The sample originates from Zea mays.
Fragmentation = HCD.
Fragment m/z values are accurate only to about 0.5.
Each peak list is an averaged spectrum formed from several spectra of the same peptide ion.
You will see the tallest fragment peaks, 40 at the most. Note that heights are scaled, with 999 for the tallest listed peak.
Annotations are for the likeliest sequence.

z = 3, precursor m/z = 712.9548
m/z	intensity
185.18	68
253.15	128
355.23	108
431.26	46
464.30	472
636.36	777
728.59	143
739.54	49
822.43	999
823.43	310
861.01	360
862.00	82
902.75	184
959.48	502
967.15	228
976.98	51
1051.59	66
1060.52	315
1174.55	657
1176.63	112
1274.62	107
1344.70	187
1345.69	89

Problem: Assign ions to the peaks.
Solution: y3 = 464.30; y5 = 636.36; y12-H2O 2+ = 728.59; y6 = 822.43; y6 13C = 823.43; y14 2+ = 861.01; y15-H2O 2+ = 902.75; y7 = 959.48; y16-H2O 2+ = 967.15; y8 = 1060.52; y9 = 1174.55; y11 = 1344.70; y11 13C = 1345.69

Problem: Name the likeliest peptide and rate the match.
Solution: WETC[Carbamidomethyl]SEAVNTHWGDC[Carbamidomethyl]ER 0.99

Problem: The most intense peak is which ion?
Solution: Peak m/z 822.43 -> y6: the last 6 residues (WGDCER), charge 1+.

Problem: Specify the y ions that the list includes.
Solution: y3, y5, y6, y7, y8, y9, y11 and y14.